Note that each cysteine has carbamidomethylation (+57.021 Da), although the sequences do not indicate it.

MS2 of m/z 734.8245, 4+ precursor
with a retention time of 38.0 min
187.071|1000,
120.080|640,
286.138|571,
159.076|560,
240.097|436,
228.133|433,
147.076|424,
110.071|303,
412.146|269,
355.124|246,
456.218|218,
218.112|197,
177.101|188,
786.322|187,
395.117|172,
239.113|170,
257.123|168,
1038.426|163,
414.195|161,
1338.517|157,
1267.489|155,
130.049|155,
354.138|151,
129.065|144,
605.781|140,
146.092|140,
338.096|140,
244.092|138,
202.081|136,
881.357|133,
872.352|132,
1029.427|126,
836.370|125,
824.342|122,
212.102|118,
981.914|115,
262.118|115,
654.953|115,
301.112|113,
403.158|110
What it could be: {"DAVQQDGFNSLNTAHATENHGTGN(+0.98)HTAQ": "uncertain"}
Precursor neutral mass: 2935.269 Da
Annotated peaks: 187.071 (b2); 120.080 (Imm-F); 286.138 (b3); 159.076 (a2); 228.133 (int. VQ); 147.076 (y1); 110.071 (Imm-H); 456.218 (y4); 218.112 (y2); 239.113 (int. HT); 257.123 (int. QQ); 414.195 (b4); 130.049 (y1-NH3); 354.138 (int. N(+0.98)HT); 129.065 (y1-H2O); 244.092 (int. QD); 202.081 (int. NS); 262.118 (int. FN); 301.112 (int. QDG)

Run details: The biological material was derived from Homo sapiens. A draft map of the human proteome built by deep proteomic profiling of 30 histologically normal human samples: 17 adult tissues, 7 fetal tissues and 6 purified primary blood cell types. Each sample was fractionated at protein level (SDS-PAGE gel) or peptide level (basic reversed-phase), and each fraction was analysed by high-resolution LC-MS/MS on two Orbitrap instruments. Recorded for this sample: clinical group: histologically normal; time: adult; material: CD8+ T cells; extract: basic reversed-phase peptide fractionation; method: basic reversed-phase fractionation, LTQ Orbitrap Elite; fraction: 24. The experiment used HCD for fragmentation.